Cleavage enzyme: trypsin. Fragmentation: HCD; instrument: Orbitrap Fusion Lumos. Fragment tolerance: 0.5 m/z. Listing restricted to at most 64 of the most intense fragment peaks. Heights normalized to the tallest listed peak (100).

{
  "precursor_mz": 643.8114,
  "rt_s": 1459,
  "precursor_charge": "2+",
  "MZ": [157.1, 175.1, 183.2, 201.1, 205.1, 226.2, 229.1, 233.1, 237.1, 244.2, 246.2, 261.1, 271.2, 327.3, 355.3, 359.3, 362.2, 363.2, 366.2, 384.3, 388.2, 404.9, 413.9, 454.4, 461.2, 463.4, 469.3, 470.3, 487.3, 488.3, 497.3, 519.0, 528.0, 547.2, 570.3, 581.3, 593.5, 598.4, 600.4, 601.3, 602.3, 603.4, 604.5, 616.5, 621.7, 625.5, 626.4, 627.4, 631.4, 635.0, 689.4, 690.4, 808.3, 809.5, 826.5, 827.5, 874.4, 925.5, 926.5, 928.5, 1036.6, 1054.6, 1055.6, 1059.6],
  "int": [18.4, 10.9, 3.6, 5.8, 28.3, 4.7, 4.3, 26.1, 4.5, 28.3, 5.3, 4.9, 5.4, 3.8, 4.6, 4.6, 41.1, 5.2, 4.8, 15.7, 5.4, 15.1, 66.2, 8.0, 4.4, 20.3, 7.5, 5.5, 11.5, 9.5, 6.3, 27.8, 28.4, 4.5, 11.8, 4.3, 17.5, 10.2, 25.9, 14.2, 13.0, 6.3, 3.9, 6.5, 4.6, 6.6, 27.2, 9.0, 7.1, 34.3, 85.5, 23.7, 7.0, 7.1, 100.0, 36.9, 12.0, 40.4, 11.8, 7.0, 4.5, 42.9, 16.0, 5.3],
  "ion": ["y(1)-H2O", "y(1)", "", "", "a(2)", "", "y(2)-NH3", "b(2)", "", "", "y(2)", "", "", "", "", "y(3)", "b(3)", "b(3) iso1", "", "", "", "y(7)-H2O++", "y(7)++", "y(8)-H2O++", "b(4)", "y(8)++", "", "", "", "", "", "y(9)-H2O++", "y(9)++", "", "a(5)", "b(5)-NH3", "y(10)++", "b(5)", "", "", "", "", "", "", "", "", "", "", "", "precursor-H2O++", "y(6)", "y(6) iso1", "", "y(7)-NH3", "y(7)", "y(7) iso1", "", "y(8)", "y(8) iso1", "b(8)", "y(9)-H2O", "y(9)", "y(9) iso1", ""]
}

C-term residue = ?
Arginine, i.e. R.

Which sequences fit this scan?
TMEVHSNEIAR
Confidence in the match: 99%

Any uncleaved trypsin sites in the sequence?
It has none.

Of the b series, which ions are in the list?
b2, b3, b4, b5 and b8.

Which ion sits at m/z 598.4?
The peak at m/z 598.4 is the ion b(5), which here means the first 5 residues (TMEVH), charge 1+.